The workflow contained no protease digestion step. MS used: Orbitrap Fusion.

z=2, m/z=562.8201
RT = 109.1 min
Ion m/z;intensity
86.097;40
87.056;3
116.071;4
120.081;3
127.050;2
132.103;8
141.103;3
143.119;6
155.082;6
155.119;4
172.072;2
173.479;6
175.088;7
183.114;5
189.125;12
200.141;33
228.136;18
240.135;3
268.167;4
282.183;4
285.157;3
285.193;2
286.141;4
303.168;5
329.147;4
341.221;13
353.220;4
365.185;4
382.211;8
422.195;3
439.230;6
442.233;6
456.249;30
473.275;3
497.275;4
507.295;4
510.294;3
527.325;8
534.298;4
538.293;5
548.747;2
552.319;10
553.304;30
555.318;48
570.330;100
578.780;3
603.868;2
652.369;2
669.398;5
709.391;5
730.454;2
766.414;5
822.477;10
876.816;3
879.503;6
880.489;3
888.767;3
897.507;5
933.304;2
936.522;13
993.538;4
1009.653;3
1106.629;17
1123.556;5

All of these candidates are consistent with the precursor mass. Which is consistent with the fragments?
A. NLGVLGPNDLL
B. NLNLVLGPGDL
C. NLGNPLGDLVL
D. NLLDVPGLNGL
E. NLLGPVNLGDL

D

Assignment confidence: 99%
Matched peaks:
mz,ion
132.103,y(1)
189.125,y(2)
303.168,y(3)
473.275,y(5)
570.330,y(6)
669.398,y(7)
897.507,y(9)
228.136,b(2)
341.221,b(3)
456.249,b(4)
555.318,b(5)
652.369,b(6)
709.391,b(7)
822.477,b(8)
936.522,b(9)
993.538,b(10)
285.157,y(3)-H2O
286.141,y(3)-NH3
553.304,y(6)-NH3
766.414,y(8)-H2O
879.503,y(9)-H2O
880.489,y(9)-NH3
538.293,b(5)-NH3
87.056,a(1)
200.141,a(2)
527.325,a(5)
155.082,int PG
172.072,int NG
268.167,int PGL
382.211,int PGLN
439.230,int PGLNG
86.097,L/I immonium